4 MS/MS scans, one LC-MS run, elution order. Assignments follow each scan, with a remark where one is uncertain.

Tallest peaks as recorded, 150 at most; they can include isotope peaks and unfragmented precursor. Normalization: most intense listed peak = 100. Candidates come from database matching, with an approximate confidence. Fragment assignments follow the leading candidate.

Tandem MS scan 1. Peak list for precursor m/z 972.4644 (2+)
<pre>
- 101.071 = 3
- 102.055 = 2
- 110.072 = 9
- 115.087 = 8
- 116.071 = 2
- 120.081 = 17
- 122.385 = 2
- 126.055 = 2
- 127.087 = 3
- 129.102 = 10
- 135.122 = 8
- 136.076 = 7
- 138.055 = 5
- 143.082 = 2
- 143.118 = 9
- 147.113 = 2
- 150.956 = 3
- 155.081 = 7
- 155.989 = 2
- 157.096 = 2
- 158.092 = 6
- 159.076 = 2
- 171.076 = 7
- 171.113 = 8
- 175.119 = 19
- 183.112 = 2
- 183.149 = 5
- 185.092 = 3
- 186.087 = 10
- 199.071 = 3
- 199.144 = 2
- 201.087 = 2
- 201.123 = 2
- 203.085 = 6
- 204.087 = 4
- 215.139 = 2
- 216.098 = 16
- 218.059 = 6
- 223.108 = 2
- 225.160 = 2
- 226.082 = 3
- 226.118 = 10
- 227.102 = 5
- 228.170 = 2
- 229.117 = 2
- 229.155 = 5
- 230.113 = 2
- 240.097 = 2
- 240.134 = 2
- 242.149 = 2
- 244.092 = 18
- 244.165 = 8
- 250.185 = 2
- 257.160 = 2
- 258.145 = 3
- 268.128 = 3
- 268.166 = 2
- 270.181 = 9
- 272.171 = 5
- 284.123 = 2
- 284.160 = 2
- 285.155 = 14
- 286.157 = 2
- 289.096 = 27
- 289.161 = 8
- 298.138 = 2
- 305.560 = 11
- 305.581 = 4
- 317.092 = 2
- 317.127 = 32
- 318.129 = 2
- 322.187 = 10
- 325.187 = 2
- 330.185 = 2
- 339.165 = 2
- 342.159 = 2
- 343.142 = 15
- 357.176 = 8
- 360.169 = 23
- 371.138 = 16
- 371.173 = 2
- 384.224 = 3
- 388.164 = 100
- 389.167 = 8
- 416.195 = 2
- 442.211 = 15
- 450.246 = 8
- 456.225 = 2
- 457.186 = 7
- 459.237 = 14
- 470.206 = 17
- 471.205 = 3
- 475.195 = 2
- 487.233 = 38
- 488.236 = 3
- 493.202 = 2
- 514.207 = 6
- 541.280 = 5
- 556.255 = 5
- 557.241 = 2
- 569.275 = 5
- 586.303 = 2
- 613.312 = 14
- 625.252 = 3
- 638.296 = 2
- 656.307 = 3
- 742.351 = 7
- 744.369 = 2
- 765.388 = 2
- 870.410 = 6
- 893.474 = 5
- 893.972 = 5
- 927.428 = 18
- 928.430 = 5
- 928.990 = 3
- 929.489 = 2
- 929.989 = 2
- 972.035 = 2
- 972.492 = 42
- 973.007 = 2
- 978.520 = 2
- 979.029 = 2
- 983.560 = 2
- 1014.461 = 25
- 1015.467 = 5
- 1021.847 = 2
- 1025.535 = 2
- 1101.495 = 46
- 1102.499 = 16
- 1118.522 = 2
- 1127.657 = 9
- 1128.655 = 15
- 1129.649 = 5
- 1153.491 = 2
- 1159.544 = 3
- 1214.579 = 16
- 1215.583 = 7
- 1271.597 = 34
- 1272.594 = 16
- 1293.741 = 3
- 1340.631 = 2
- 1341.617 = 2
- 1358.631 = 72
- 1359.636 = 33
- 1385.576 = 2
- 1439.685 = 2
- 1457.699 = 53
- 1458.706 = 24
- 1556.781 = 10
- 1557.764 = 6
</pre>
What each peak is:
m/z 175.119: y1
m/z 322.187: y2
m/z 450.246: y3
m/z 613.312: y4
m/z 742.351: y5
m/z 870.410: y6
m/z 927.428: y7
m/z 1014.461: y8
m/z 1101.495: y9
m/z 1214.579: y10
m/z 1271.597: y11
m/z 1358.631: y12
m/z 1457.699: y13
m/z 1556.781: y14
m/z 203.085: b2
m/z 317.127: b3
m/z 388.164: b4
m/z 487.233: b5
m/z 586.303: b6
m/z 158.092: y1-NH3
m/z 1340.631: y12-H2O
m/z 1341.617: y12-NH3
m/z 1439.685: y13-H2O
m/z 371.138: b4-NH3
m/z 470.206: b5-NH3
m/z 569.275: b6-NH3
m/z 656.307: b7-NH3
m/z 360.169: a4
m/z 459.237: a5
m/z 143.118: int. AV-CO
m/z 171.113: int. AV
m/z 183.112: int. LS-H2O
m/z 186.087: int. NA
m/z 199.144: int. VV
m/z 201.123: int. LS
m/z 218.059: int. CN
m/z 240.134: int. SGL-H2O
m/z 258.145: int. SGL
m/z 270.181: int. AVV
m/z 285.155: int. NAV
m/z 289.096: int. CNA
m/z 384.224: int. NAVV
m/z 101.071: immonium Q
m/z 102.055: immonium E
m/z 120.081: immonium F
m/z 136.076: immonium Y
m/z 286.157: int. NAV iso1
m/z 318.129: b3 iso1
m/z 389.167: b4 iso1
m/z 471.205: b5-NH3 iso1
m/z 488.236: b5 iso1
m/z 928.430: y7 iso1
m/z 1015.467: y8 iso1
m/z 1102.499: y9 iso1
m/z 1215.583: y10 iso1
m/z 1272.594: y11 iso1
m/z 1359.636: y12 iso1
m/z 1458.706: y13 iso1
Sequence: VCNAVVSGLSSGQEYQFR, probability 99%

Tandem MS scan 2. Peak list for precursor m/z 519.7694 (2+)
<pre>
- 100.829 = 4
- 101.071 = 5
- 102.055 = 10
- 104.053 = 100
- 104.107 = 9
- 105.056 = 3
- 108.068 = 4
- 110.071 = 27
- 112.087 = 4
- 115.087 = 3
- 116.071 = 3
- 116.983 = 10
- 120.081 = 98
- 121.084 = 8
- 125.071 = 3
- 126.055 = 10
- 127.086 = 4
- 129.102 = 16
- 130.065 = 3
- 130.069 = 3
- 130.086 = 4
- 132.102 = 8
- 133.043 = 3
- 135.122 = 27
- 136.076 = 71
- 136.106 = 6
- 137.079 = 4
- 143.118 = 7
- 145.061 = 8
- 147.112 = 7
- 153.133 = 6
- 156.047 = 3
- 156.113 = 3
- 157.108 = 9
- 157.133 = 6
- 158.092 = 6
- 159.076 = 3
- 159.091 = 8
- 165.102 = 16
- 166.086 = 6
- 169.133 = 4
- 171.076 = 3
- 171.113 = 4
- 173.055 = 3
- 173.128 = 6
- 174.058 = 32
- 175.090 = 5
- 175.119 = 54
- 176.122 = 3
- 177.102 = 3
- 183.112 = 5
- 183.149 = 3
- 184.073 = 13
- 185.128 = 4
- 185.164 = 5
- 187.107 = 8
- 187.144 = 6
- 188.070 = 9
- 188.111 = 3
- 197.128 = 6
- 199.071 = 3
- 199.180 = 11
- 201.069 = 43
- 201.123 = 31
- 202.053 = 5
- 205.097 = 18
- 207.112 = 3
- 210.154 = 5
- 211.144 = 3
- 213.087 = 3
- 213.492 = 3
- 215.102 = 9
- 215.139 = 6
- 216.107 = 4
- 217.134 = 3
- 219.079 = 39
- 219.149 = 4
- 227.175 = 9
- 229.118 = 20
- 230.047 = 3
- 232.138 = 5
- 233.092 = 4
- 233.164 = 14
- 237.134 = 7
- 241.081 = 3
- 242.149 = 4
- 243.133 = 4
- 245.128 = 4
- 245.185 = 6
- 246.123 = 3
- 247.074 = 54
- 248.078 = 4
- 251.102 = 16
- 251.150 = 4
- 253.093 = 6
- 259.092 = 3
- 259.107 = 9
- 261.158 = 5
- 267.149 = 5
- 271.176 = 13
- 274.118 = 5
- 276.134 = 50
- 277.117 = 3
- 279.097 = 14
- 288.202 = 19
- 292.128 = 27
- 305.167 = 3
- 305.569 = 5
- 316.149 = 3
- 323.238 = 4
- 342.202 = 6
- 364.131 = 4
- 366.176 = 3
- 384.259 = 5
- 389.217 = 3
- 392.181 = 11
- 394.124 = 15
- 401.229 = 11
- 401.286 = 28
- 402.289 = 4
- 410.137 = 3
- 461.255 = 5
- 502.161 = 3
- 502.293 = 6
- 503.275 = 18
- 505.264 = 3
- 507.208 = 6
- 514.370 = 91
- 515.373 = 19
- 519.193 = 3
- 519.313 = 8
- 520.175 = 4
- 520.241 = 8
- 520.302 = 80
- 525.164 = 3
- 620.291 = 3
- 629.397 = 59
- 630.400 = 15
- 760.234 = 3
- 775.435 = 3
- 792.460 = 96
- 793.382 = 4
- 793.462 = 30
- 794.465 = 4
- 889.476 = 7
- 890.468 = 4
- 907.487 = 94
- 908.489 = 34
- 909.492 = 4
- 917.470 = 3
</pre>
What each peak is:
m/z 175.119: y1
m/z 288.202: y2
m/z 401.286: y3
m/z 514.370: y4
m/z 629.397: y5
m/z 792.460: y6
m/z 907.487: y7
m/z 247.074: b2
m/z 410.137: b3
m/z 525.164: b4
m/z 157.108: y1-H2O
m/z 158.092: y1-NH3
m/z 271.176: y2-NH3
m/z 384.259: y3-NH3
m/z 775.435: y6-NH3
m/z 889.476: y7-H2O
m/z 890.468: y7-NH3
m/z 219.079: a2
m/z 199.180: int. LL-CO
m/z 201.123: int. DL-CO
m/z 227.175: int. LL
m/z 229.118: int. DL
m/z 251.102: int. DY-CO
m/z 279.097: int. DY
m/z 342.202: int. DLL
m/z 392.181: int. YDL
m/z 394.124: int. DYD
m/z 505.264: int. YDLL
m/z 507.208: int. DYDL
m/z 104.053: immonium M
m/z 112.087: immonium R-NH3
m/z 136.076: immonium Y
m/z 105.056: immonium M iso1
m/z 137.079: immonium Y iso1
m/z 176.122: y1 iso1
m/z 248.078: b2 iso1
m/z 402.289: y3 iso1
m/z 515.373: y4 iso1
m/z 630.400: y5 iso1
m/z 793.462: y6 iso1
m/z 794.465: y6 iso2
m/z 908.489: y7 iso1
m/z 909.492: y7 iso2
Sequence: MDYDLLLR, probability 99%

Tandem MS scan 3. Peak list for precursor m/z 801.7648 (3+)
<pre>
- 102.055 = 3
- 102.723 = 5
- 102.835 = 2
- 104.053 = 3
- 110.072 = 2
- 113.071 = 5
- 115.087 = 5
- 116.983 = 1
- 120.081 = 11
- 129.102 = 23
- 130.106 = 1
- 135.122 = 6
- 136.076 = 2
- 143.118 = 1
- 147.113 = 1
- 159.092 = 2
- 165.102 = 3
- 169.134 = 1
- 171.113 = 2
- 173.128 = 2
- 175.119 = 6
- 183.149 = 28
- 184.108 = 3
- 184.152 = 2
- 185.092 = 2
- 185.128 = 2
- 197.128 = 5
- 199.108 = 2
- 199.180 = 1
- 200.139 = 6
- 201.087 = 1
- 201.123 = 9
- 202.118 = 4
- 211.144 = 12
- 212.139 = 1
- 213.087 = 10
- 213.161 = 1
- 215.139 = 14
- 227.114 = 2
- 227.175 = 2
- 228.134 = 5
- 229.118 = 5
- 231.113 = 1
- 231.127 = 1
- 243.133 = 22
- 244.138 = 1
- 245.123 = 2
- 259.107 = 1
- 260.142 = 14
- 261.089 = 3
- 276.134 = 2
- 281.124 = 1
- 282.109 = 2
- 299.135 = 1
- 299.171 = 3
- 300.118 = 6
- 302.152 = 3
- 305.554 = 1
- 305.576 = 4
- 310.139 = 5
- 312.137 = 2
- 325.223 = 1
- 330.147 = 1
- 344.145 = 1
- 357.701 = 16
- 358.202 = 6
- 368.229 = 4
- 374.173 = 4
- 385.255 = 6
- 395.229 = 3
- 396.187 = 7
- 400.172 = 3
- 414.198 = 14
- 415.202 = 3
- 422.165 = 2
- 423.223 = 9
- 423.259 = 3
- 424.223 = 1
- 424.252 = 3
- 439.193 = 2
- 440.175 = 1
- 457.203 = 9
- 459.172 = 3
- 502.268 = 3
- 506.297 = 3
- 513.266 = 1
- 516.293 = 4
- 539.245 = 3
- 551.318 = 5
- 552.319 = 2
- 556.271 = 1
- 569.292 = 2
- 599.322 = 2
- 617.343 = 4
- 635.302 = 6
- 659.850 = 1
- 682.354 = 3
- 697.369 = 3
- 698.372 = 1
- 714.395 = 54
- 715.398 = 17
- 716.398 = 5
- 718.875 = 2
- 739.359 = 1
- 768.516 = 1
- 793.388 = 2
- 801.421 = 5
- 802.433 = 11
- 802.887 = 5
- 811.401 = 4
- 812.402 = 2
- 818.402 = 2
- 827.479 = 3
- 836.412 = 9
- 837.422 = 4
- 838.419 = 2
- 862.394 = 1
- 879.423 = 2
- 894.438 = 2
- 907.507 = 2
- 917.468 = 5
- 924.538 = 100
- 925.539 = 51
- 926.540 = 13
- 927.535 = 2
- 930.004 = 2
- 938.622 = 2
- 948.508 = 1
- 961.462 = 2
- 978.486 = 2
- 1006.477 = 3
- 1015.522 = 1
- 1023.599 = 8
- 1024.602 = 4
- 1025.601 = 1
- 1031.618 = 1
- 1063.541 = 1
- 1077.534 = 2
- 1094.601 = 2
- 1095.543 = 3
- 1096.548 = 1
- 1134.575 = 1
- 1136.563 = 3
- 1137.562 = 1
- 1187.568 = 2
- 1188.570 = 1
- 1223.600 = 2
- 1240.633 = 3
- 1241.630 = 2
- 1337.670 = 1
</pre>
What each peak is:
m/z 175.119: y1
m/z 385.255: y3
m/z 516.293: y4
m/z 617.343: y5
m/z 714.395: y6
m/z 357.701: y6^2
m/z 827.479: y7
m/z 924.538: y8
m/z 1023.599: y9
m/z 243.133: b2
m/z 374.173: b3
m/z 502.268: b4
m/z 599.322: b5
m/z 811.401: b7
m/z 1136.563: b10
m/z 1223.600: b11
m/z 368.229: y3-NH3
m/z 697.369: y6-NH3
m/z 907.507: y8-NH3
m/z 793.388: b7-H2O
m/z 215.139: a2
m/z 169.134: int. VP-CO
m/z 171.113: int. PT-CO
m/z 183.149: int. IP-CO
m/z 185.092: int. PD-CO
m/z 197.128: int. VP
m/z 199.108: int. PT
m/z 201.123: int. DI-CO
m/z 211.144: int. IP
m/z 213.087: int. PD
m/z 229.118: int. DI
m/z 244.138: int. SR
m/z 260.142: int. MK
m/z 261.089: int. EM
m/z 282.109: int. PDS-H2O
m/z 300.118: int. PDS
m/z 310.139: int. PPD
m/z 312.137: int. PTM-H2O
m/z 330.147: int. PTM
m/z 423.223: int. PPDI
m/z 635.302: int. PPDIPD
m/z 102.055: immonium E
m/z 104.053: immonium M
m/z 184.152: int. IP-CO iso1
m/z 358.202: y6^2 iso1
m/z 424.223: int. PPDI iso1
m/z 698.372: y6-NH3 iso1
m/z 715.398: y6 iso1
m/z 716.398: y6 iso2
m/z 812.402: b7 iso1
m/z 925.539: y8 iso1
m/z 926.540: y8 iso2
m/z 1024.602: y9 iso1
m/z 1025.601: y9 iso2
m/z 1137.562: b10 iso1
Sequence: LEMKPPDIPDSRVPIPTMPIR selected as M+1, probability 90%

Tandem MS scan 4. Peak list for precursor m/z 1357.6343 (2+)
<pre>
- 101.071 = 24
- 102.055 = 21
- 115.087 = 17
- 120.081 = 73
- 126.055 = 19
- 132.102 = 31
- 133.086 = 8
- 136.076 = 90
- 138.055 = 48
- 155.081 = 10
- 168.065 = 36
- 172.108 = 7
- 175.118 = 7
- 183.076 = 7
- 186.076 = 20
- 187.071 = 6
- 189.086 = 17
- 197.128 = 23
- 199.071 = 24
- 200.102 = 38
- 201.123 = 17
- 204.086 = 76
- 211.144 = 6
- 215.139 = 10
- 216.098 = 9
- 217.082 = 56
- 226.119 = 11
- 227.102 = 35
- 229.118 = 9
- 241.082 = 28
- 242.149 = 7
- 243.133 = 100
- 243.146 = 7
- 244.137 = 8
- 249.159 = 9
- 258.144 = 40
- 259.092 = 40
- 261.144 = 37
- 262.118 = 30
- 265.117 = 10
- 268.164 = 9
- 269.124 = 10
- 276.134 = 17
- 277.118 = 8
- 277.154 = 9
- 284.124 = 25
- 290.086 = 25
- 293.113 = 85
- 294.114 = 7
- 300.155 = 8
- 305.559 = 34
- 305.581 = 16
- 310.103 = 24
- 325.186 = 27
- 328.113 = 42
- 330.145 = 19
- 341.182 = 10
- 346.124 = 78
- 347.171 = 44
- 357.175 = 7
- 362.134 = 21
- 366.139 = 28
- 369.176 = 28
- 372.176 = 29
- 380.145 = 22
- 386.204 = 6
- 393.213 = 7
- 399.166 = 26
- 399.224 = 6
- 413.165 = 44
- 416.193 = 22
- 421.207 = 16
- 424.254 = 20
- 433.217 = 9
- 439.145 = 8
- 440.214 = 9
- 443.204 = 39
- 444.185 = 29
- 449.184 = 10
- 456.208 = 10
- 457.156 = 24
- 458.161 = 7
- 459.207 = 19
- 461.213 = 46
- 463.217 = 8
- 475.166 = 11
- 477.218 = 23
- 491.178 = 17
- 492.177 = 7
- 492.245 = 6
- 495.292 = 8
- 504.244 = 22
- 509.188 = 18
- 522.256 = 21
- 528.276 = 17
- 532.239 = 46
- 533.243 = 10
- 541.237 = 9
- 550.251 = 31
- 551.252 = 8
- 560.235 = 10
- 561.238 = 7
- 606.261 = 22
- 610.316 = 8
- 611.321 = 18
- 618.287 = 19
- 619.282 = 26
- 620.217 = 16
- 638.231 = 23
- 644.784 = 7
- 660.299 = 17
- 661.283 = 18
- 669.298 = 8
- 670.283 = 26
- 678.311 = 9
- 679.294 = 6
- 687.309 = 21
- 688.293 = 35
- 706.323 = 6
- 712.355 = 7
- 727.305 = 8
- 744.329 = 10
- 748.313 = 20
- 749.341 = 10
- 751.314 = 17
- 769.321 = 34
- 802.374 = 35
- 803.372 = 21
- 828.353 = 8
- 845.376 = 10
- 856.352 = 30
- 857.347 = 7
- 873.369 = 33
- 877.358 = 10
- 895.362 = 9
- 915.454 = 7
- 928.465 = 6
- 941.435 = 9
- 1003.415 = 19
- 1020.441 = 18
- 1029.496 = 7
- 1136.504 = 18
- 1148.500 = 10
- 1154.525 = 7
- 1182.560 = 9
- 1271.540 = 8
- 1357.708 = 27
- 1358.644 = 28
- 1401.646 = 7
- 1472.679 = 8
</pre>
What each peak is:
m/z 132.102: y1
m/z 261.144: y2
m/z 477.218: y4
m/z 606.261: y5
m/z 769.321: y6
m/z 1154.525: y10
m/z 200.102: b2
m/z 347.171: b3
m/z 461.213: b4
m/z 687.309: b6
m/z 744.329: b7
m/z 873.369: b8
m/z 1020.441: b9
m/z 1148.500: b10
m/z 243.133: y2-H2O
m/z 372.176: y3-H2O
m/z 459.207: y4-H2O
m/z 751.314: y6-H2O
m/z 1136.504: y10-H2O
m/z 183.076: b2-NH3
m/z 330.145: b3-NH3
m/z 443.204: b4-H2O
m/z 444.185: b4-NH3
m/z 541.237: b5-NH3
m/z 669.298: b6-H2O
m/z 670.283: b6-NH3
m/z 727.305: b7-NH3
m/z 856.352: b8-NH3
m/z 1003.415: b9-NH3
m/z 101.071: a1
m/z 172.108: a2
m/z 433.217: a4
m/z 845.376: a8
m/z 258.144: int. SGL
m/z 284.124: int. PEG
m/z 328.113: int. ESE-H2O
m/z 346.124: int. ESE
m/z 362.134: int. YES-H2O
m/z 380.145: int. YES
m/z 386.204: int. QSGL
m/z 413.165: int. PEGE
m/z 421.207: int. SGLY
m/z 463.217: int. GLYE
m/z 475.166: int. ESEE
m/z 509.188: int. YESE
m/z 560.235: int. PEGEF
m/z 688.293: int. PEGEFQ
m/z 102.055: immonium E
m/z 120.081: immonium F
m/z 136.076: immonium Y
m/z 244.137: y2-H2O iso1
m/z 561.238: int. PEGEF iso1
m/z 857.347: b8-NH3 iso1
Sequence: QAFNPEGEFQRLAAQSGLYESEEL selected as M+1, probability 50%; alternatively QAFNPEGEFQRLAAQ(deam)SGLYESEEL, probability 40%; alternatively QAFNPEGEFQ(deam)RLAAQSGLYESEEL, probability 10%

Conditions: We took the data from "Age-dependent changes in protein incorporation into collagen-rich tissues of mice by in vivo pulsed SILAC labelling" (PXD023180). Sample species: Mus musculus. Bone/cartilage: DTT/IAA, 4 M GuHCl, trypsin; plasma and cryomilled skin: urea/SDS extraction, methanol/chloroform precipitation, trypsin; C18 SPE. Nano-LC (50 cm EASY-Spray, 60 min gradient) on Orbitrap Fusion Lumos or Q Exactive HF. Conditions of this sample: treatment: pulsed SILAC heavy lysine diet. enzyme=trypsin. The fragmentation method was HCD.